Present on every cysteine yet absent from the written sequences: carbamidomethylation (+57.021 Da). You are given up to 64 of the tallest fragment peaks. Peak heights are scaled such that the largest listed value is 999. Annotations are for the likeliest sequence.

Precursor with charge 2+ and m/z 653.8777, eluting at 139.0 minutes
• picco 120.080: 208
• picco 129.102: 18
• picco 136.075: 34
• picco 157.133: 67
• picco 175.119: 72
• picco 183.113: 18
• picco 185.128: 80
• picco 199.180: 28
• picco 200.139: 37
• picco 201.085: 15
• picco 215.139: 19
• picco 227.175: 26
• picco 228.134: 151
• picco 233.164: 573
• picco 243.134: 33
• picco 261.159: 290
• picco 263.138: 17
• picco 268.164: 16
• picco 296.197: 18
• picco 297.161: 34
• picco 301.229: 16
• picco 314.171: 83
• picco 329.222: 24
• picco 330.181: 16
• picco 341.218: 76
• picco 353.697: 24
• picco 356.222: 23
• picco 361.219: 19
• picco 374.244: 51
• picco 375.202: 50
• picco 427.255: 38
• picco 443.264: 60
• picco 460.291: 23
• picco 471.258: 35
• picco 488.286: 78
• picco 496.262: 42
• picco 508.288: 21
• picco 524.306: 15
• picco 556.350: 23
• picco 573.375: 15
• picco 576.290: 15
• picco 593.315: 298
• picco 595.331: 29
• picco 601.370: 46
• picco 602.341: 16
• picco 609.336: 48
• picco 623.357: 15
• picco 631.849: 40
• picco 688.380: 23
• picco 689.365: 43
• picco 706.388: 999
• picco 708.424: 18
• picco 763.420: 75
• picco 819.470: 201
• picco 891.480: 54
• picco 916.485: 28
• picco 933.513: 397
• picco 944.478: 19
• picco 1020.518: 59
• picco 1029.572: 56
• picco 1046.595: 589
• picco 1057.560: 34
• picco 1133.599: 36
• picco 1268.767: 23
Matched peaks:
* 175.119 = y1+ +R
* 361.219 = y3+ +SV
* 508.288 = y4+ +F
* 609.336 = y5+ +T
* 706.388 = y6+ +P
* 353.697 = y6++
* 819.470 = y7+ +L
* 933.513 = y8+ +N
* 1046.595 = y9+ +L
* 261.159 = b2+ +FI
* 374.244 = b3+ +L
* 488.286 = b4+ +N
* 601.370 = b5+ +L
* 688.380 = y6-H2O+
* 689.365 = y6-NH3+
* 916.485 = y8-NH3+
* 1029.572 = y9-NH3+
* 471.258 = b4-NH3+
* 233.164 = a2+
* 460.291 = a4+
* 573.375 = a5+
* 199.180 = internal-IL-CO
* 200.139 = internal-LN-CO
* 227.175 = internal-IL
* 228.134 = internal-LN
* 341.218 = internal-ILN
* 120.080 = imm(F)
Best match: FILNLPTFSVR 0.99
Modifications: none; Mass error: -2.8 ppm; Backbone bonds with an ion: 8 of 10; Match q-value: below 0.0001; Protein match: Proteasome subunit beta type-2 (PSMB2, P49721); Residues: 171-181

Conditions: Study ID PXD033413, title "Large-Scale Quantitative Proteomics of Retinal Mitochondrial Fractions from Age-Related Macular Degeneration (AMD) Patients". Organism: Homo sapiens. Sample details: material: retinal pigment epithelium, organelle-enriched fraction; clinical group: early AMD (Minnesota Grading System stage 2). Proteolysis was carried out with trypsin. Acquired on Orbitrap Fusion Lumos.